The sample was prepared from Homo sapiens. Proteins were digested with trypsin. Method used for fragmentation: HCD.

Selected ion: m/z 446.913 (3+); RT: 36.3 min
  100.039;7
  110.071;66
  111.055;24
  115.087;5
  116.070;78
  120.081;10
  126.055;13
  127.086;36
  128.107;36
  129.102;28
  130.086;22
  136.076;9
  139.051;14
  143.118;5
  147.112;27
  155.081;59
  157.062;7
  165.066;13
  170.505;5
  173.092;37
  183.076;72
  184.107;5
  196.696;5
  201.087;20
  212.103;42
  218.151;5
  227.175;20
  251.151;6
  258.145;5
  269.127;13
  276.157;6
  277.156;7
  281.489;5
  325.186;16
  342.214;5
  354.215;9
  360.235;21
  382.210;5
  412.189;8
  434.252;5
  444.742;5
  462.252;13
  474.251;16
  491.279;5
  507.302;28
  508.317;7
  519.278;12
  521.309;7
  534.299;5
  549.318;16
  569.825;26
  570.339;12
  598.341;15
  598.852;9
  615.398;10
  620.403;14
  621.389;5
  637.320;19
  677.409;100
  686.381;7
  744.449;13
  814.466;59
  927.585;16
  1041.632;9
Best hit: [Acetyl]-TGPNLHGLFGRK
Est. probability: 99%
Mods: acetylation on the N-terminus
Intensity explained: 64%
Backbone bonds with an ion: 7 of 11
Protein: Cytochrome c (CYCS, P99999)
Position in protein: 29-40
Protein's organism: Homo sapiens
Precursor neutral mass: 1337.717 Da
Peak assignments:
y6	677.409
a1	116.070
b2-18	183.076
immonium H	110.071
y7	814.466
internal GP	155.081
internal PN	212.103
a2	173.092
internal GP-28	127.086
y4	507.302
y1-18	129.102
y1	147.112
y10^2	569.825
y1-17	130.086
y3	360.235
b2	201.087
internal PNL	325.186
y11^2	598.341
immonium F	120.081
internal LH	251.151
internal GPNL	382.210
internal PN-28	184.107